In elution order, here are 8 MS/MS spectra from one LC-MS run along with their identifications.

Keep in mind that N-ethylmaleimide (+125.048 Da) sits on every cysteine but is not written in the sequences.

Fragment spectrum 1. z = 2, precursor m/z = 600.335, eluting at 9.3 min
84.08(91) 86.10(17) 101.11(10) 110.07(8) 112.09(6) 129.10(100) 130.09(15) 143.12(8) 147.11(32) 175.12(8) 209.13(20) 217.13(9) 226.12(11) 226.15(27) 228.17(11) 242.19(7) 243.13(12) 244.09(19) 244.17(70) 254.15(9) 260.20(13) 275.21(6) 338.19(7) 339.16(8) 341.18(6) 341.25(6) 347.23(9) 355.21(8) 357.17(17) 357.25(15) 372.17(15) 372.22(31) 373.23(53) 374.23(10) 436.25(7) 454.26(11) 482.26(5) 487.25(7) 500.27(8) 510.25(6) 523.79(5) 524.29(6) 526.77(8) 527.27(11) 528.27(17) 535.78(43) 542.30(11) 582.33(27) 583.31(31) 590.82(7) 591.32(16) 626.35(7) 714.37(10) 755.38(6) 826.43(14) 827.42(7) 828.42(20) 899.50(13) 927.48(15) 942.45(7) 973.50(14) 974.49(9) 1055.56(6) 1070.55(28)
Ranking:
* KPFAEHWRK at M+1 (prob. 90%)
Order taken from the database: H6-R8
Labelled peaks: {"y(1)-H2O": 129.10, "imm K-NH3": 84.08, "b(3)": 373.23, "y(8) 2+": 535.78, "y(1)": 147.11, "y(8)": 1070.55, "b(2)": 226.15, "b(2)-NH3": 209.13, "prec-NH3 2+": 591.32, "y(1)-NH3": 130.09, "y(7)": 973.50, "y(6)": 826.43, "y(8)-NH3 2+": 527.27, "a(1)": 101.11, "b(3)-H2O": 355.21, "imm H": 110.07, "b(8) 2+": 526.77, "y(7) 2+": 487.25, "y(4)": 626.35, "prec-H2O 2+": 590.82, "y(5)": 755.38, "imm R-NH3": 112.09}

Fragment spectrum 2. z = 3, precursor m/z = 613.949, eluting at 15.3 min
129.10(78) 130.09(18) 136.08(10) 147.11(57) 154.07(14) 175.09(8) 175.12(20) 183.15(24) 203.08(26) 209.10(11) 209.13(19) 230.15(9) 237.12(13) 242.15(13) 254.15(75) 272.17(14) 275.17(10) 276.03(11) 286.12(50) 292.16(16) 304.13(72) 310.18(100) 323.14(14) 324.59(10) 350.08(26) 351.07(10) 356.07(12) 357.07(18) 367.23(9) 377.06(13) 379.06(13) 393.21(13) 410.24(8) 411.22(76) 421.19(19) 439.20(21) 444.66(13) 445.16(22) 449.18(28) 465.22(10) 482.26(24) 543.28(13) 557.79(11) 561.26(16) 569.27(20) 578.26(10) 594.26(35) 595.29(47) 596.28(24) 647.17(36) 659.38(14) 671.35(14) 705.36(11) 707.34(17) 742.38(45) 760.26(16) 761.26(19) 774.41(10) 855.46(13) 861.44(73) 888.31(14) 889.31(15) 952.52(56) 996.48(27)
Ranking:
* GQHAAEIQPLAQSHATK + an iron(III) ion in place of three protons (+52.911 Da) (site open) (prob. 90%)
Labelled peaks: {"y(1)-H2O": 129.10, "y(1)": 147.11, "y(9)": 952.52, "y(7)": 742.38, "b(6)": 647.17, "y(1)-NH3": 130.09, "b(7)": 760.26, "b(8) iso1": 889.31, "b(3)": 323.14, "b(8)": 888.31, "y(6)": 671.35, "y(8)": 855.46, "y(5)": 543.28, "b(8) 2+": 444.66, "b(5)": 465.22, "y(2)-H2O": 230.15, "int QPLA": 410.24}

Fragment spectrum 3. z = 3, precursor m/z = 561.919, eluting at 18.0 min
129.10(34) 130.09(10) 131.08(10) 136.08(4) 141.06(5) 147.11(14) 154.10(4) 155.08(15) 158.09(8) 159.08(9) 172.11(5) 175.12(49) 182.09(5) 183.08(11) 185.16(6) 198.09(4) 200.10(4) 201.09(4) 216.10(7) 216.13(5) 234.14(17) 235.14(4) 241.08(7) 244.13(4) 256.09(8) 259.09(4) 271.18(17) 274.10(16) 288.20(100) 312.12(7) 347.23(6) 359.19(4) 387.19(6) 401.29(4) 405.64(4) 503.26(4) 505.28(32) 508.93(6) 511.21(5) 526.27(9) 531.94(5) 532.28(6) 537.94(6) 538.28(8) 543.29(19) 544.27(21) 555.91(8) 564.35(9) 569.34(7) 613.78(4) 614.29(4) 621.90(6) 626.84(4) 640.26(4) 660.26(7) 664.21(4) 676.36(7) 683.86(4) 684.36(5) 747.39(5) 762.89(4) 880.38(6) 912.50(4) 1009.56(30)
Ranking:
* QAEEAEEQANTNLSK with a sodium ion in place of a proton (+21.982 Da) (unlocalised) (prob. 90%)
Labelled peaks: {"y(1)-H2O": 129.10, "y(2)": 234.14, "y(1)": 147.11, "b(2)-NH3": 183.08, "y(1)-NH3": 130.09, "prec-H2O 3+": 555.91, "y(6)": 676.36, "b(3)-NH3": 312.12, "y(3)": 347.23, "a(2)": 172.11, "y(7)": 747.39, "b(2)-H2O": 182.09, "b(5)-H2O": 511.21, "y(2)-H2O": 216.13, "b(2)": 200.10, "y(11) 2+": 613.78}

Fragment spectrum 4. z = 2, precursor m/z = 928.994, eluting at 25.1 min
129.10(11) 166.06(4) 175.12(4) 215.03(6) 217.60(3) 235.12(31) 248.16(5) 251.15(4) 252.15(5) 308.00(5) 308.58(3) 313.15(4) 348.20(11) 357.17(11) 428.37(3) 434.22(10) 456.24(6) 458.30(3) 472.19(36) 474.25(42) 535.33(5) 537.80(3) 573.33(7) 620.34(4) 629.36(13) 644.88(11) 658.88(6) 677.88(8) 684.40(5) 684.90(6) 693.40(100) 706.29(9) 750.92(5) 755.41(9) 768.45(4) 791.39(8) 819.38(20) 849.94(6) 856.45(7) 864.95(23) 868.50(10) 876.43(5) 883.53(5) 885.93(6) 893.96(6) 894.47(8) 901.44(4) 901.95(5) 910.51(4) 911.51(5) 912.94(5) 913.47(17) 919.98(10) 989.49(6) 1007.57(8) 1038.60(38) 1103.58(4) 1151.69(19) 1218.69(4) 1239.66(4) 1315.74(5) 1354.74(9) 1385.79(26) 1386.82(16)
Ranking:
* KCDPHIGLLHR[Dimethyl]GTEK (prob. 85%)
* another sequence or form (prob. 15%)
Order taken from the database: G7-L8, H10-R11, G12-K15
Labelled peaks: {"y(12) 2+": 693.40, "y(9)": 1038.60, "b(3)": 472.19, "int PH": 235.12, "y(12)": 1385.79, "y(14) 2+": 864.95, "b(6)": 819.38, "y(10)": 1151.69, "int PHI": 348.20, "y(1)-H2O": 129.10, "y(11) 2+": 644.88, "y(4)": 434.22, "y(7)": 868.50, "prec-H2O 2+": 919.98, "b(5)": 706.29, "y(6)": 755.41, "a(6)": 791.39, "b(8)": 989.49, "y(12)-H2O 2+ iso1": 684.90, "y(12)-H2O 2+": 684.40, "y(13) 2+": 750.92, "int HI": 251.15}

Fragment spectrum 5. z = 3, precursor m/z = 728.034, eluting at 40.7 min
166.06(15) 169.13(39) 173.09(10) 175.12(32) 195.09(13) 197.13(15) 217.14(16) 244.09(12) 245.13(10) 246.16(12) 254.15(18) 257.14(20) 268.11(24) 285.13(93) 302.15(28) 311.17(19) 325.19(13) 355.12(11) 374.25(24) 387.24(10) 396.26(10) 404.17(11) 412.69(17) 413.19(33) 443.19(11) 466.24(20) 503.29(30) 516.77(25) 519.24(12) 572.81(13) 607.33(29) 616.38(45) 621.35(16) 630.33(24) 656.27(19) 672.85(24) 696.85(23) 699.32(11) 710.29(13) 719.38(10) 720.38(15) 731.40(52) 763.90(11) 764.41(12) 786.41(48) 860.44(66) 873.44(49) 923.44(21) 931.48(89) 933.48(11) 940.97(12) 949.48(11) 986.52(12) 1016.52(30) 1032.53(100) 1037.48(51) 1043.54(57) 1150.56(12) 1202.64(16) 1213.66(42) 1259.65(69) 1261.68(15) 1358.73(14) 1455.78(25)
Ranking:
* FHQDQAPVGGLTAEDIEKAR (prob. 99%)
Specificity: one end was not made by the enzyme
Order taken from the database: F1-H2, D4-Q5
Labelled peaks: {"y(9)": 1032.53, "b(2)": 285.13, "y(8)": 931.48, "y(12)": 1259.65, "y(7)": 860.44, "y(6)": 731.40, "b(10)": 1037.48, "y(5)": 616.38, "int PV-CO": 169.13, "b(3)": 413.19, "y(1)": 175.12, "y(4)": 503.29, "y(14)": 1455.78, "y(9) 2+": 516.77, "y(3)": 374.25, "y(12) 2+": 630.33, "b(8)": 923.44, "y(8) 2+": 466.24, "a(2)": 257.14, "int PVGG": 311.17, "b(5)": 656.27, "int PVG": 254.15, "b(7) 2+": 412.69, "y(11)": 1202.64, "int PV": 197.13, "y(13)": 1358.73, "b(6)-NH3": 710.29, "int APVG": 325.19, "b(11)": 1150.56, "int QD": 244.09, "b(10) 2+": 519.24, "y(18)-NH3 2+": 940.97, "y(2)": 246.16, "y(15) 2+": 763.90, "b(7)-NH3 2+": 404.17, "y(18) 2+": 949.48, "int QDQA": 443.19, "int TA": 173.09, "y(14)-H2O 2+": 719.38}

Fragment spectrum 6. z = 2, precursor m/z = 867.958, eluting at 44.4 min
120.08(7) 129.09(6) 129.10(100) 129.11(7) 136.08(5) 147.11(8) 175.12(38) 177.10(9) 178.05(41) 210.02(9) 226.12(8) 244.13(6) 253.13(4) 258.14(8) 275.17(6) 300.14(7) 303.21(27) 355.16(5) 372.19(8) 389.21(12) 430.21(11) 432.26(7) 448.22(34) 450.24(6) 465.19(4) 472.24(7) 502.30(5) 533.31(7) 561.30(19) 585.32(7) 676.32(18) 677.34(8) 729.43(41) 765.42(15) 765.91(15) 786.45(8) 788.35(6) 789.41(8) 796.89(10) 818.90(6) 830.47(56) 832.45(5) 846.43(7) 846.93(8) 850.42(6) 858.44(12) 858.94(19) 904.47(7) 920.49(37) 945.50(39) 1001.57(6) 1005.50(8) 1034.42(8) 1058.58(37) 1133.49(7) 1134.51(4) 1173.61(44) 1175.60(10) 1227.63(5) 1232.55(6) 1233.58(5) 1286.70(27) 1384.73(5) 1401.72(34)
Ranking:
* GFKDLDLDTPSIEKR at M+1 (prob. 99%)
Order taken from the database: G1-F2, P10-I12
Labelled peaks: {"y(7)": 830.47, "y(10)": 1173.61, "y(6)": 729.43, "y(8)": 945.50, "y(1)": 175.12, "y(9)": 1058.58, "b(4)": 448.22, "y(12)": 1401.72, "y(2)": 303.21, "y(11)": 1286.70, "prec-NH3 2+": 858.94, "b(5)": 561.30, "b(6)": 676.32, "y(13) 2+": 765.42, "prec-H2O 2+": 858.44, "b(4)-H2O": 430.21, "a(2)": 177.10, "int EK": 258.14, "b(9)": 1005.50, "b(7)": 789.41, "y(3)": 432.26, "a(5)": 533.31, "int KDLD": 472.24, "imm F": 120.08, "imm R": 129.11, "int KD": 244.13}

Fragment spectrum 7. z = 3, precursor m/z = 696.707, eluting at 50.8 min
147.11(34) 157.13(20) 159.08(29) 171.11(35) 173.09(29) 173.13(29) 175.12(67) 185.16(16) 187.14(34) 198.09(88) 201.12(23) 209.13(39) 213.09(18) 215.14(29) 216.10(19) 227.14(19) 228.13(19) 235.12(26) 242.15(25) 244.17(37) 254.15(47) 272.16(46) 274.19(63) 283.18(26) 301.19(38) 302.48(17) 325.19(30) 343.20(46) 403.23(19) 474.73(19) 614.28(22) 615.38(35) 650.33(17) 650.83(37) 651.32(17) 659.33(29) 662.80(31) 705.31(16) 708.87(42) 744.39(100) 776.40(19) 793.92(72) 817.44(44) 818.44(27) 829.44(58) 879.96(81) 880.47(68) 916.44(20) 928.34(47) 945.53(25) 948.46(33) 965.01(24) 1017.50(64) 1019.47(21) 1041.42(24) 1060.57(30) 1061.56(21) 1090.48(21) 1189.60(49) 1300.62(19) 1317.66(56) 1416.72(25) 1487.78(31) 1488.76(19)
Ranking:
* GTGLTAVAVQEDKSDVIEVR at M+1 (prob. 99%)
Order taken from the database: G1-T2, S14-D15, V16-I17
Labelled peaks: {"y(13) 2+": 744.39, "b(3)-H2O": 198.09, "y(16) 2+": 879.96, "y(14) 2+": 793.92, "b(10)-H2O": 880.47, "y(1)": 175.12, "y(2)": 274.19, "y(15) 2+": 829.44, "y(11)": 1317.66, "y(10)": 1189.60, "int TGL-H2O": 254.15, "int TGL": 272.16, "int GLTA": 343.20, "y(7)": 817.44, "y(12) 2+": 708.87, "y(11)-NH3 2+": 650.83, "y(5)": 615.38, "int GL": 171.11, "int LT-CO": 187.14, "y(13)": 1487.78, "y(9)": 1060.57, "int LT": 215.14, "int TA": 173.09, "y(11) 2+": 659.33, "b(2)": 159.08, "y(12)": 1416.72, "int AVA": 242.15, "y(8)": 945.53, "y(18) 2+": 965.01, "y(11)-NH3": 1300.62, "int VQ": 228.13, "b(3)": 216.10, "y(3)": 403.23, "y(11)-H2O 2+": 650.33}

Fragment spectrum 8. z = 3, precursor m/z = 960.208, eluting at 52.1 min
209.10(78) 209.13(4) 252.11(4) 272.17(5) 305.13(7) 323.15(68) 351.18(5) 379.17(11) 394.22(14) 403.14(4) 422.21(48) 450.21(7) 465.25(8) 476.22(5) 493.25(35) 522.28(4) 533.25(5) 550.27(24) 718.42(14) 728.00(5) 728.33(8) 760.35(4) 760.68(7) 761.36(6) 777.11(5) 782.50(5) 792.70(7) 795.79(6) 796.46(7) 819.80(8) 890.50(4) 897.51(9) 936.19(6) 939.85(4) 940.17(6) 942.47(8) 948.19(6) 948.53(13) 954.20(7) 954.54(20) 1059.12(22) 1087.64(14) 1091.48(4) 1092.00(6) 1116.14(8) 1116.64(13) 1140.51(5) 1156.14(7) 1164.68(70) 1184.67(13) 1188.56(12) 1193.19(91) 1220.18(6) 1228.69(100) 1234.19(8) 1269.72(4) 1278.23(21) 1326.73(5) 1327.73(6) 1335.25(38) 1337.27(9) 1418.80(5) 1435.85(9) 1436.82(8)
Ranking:
* AHNVAGPGGPIITKEPVTVQEILQRPR at M+1 (prob. 90%)
Order taken from the database: P10-I12, T13-E15, P16-E21, I22-R25, P26-R27
Labelled peaks: {"y(23) 2+": 1228.69, "y(22) 2+": 1193.19, "b(2)": 209.10, "y(21) 2+": 1164.68, "b(3)": 323.15, "b(4)": 422.21, "y(25) 2+": 1335.25, "b(5)": 493.25, "b(6)": 550.27, "y(18) 2+": 1059.12, "y(24) 2+": 1278.23, "y(12) 2+": 718.42, "a(4)": 394.22, "y(19) 2+": 1087.64, "y(22)-NH3 2+": 1184.67, "y(20) 2+ iso1": 1116.64, "y(15) 2+": 897.51, "y(12)": 1435.85, "a(5)": 465.25, "y(20) 2+": 1116.14, "b(3)-H2O": 305.13, "prec-NH3 3+": 954.20, "y(21)-NH3 2+": 1156.14, "y(23)-NH3 2+": 1220.18, "y(26) 3+": 936.19, "b(9)": 761.36, "b(5)-NH3": 476.22, "y(2)": 272.17, "y(12)-NH3": 1418.80, "y(25)-NH3 2+": 1326.73, "b(6)-NH3": 533.25, "y(6)": 782.50, "int HNV": 351.18, "y(25) 3+": 890.50, "int HN": 252.11, "y(24)-NH3 2+": 1269.72, "a(6)": 522.28}

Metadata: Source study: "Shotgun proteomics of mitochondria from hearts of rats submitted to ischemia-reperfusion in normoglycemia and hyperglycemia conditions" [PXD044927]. Species: Rattus norvegicus. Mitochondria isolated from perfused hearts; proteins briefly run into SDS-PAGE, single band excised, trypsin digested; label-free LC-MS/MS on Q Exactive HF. Conditions of this sample: material: cardiac mitochondria; treatment: ex vivo ischemia-reperfusion; medium: hyperglycemic Krebs-Henseleit buffer. Peptides were produced with trypsin as the protease. Mass spectrometer: Q Exactive HF.